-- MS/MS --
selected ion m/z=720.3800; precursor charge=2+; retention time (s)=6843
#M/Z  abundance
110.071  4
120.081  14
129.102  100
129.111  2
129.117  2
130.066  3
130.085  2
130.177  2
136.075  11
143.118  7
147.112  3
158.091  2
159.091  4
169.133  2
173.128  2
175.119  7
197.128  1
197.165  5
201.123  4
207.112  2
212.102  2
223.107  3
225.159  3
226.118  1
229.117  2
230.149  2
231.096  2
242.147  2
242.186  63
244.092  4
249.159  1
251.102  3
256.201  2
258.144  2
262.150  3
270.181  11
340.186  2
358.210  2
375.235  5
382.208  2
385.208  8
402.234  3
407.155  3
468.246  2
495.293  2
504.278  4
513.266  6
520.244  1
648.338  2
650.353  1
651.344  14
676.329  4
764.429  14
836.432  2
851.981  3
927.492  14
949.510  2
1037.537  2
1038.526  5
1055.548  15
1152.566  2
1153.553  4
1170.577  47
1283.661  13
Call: [Carbamidomethyl]-VLDQYIFELSR (0.80); other (0.20)
Precursor neutral mass: 1438.745 Da
Peaks accounted for:
m/z 175.12: y1
m/z 262.15: y2
m/z 375.24: y3
m/z 504.28: y4
m/z 651.34: y5
m/z 764.43: y6
m/z 927.49: y7
m/z 1055.55: y8
m/z 1170.58: y9
m/z 1283.66: y10
m/z 270.18: b2
m/z 385.21: b3
m/z 513.27: b4
m/z 676.33: b5
m/z 158.09: y1-NH3
m/z 358.21: y3-NH3
m/z 1037.54: y8-H2O
m/z 1038.53: y8-NH3
m/z 1152.57: y9-H2O
m/z 1153.55: y9-NH3
m/z 129.10: a1
m/z 242.19: a2
m/z 648.34: a5
m/z 173.13: internal LS-CO
m/z 201.12: internal LS
m/z 229.12: internal LD
m/z 244.09: internal DQ
m/z 407.16: internal DQY
m/z 120.08: immonium F
m/z 136.08: immonium Y

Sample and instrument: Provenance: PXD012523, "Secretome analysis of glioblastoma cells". The sample derives from Homo sapiens. The sample: strain: LN308 glioblastoma cell line; material: conditioned medium (secretome); medium: serum-free DMEM; extract: ethanol-precipitated proteins, tryptic digest. Digestion of the proteins employed trypsin. For these measurements the instrument was Q Exactive and fragmentation was done by HCD.